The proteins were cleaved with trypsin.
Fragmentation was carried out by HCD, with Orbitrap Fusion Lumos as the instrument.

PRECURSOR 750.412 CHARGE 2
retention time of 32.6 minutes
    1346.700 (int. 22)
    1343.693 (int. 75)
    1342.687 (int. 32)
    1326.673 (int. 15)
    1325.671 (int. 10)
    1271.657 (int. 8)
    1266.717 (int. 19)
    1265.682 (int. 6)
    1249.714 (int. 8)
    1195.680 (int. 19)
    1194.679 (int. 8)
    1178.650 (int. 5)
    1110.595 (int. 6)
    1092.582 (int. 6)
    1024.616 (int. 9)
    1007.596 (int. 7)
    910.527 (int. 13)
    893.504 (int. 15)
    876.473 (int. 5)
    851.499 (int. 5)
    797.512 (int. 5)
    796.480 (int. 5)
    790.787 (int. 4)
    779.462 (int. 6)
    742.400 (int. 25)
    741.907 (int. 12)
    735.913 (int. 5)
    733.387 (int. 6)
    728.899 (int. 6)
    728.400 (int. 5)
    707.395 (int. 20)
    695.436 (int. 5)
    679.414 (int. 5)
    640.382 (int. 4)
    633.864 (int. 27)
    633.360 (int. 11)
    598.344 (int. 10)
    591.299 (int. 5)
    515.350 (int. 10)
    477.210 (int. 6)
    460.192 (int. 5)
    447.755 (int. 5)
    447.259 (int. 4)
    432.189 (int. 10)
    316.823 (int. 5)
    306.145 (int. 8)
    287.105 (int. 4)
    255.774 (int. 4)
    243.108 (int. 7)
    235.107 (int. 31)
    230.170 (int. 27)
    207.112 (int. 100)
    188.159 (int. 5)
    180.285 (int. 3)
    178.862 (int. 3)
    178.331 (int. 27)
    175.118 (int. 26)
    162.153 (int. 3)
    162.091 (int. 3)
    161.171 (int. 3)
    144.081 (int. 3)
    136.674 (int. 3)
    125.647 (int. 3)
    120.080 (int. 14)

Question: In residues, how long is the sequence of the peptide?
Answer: 11 residues long.

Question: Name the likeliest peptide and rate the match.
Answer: SFAGNLNTYK(tmt)R
Estimated confidence: 99%
Other contenders: n/a

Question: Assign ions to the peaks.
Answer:
175.118  y1
695.436  y3
796.480  y4
910.527  y5
1194.679  y8
633.360  y9(2+)
235.107  b2
306.145  b3
477.210  b5
515.350  y2-17
779.462  y4-17
893.504  y5-17
447.259  y5-17(2+)
207.112  a2
243.108  AGN internal
120.080  Imm-F
230.170  intact tag

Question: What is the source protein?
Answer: ATP-dependent 6-phosphofructokinase, platelet type (PFKP, Q01813), residues 386 to 396.

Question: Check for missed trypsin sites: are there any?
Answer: 1 in total, after K10.